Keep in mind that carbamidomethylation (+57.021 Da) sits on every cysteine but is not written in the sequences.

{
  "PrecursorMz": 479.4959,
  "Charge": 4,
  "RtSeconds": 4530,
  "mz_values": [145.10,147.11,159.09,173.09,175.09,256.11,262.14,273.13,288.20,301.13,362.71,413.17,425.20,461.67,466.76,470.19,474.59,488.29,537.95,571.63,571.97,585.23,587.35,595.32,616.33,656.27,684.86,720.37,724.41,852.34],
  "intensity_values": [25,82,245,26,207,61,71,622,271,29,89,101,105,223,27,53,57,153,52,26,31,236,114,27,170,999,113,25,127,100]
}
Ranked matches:
- MATATAHLADHAHVAEIR [99%]
Mods: none
Chemical formula: C81H131N27O25S
Theoretical neutral mass: 1913.9530 Da
Mass error: +0.8 ppm
Matched intensity: 31%
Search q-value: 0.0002
From protein: Adenosylmethionine-8-amino-7-oxononanoate aminotransferase (bioA, Q88D44)
Residues: 355-372
Species: Pseudomonas putida
Measured neutral mass: 1913.954 Da
Order not fixed by the main ion series: A4-T5, L8-D10, H11-A12, A15-E16, I17-R18
Fragment annotation: 288.20: y2+, 488.29: y4+, 587.35: y5+, 724.41: y6+, 362.71: y6++, 466.76: y8++, 616.33: y11++, 684.86: y12++, 720.37: y13++, 537.95: y15+++, 571.63: y16+++, 595.32: y17+++, 175.09: a2+

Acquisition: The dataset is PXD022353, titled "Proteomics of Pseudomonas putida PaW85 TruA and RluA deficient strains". Species of origin: Pseudomonas putida KT2440. Conditions of this sample: strain: PaW85 (KT2440 isogenic); material: whole cells; genotype: wild type; medium: M9 glucose + casamino acids; time: mid-log phase. The enzyme used for digestion was trypsin. The instrument in this experiment was LTQ Orbitrap XL.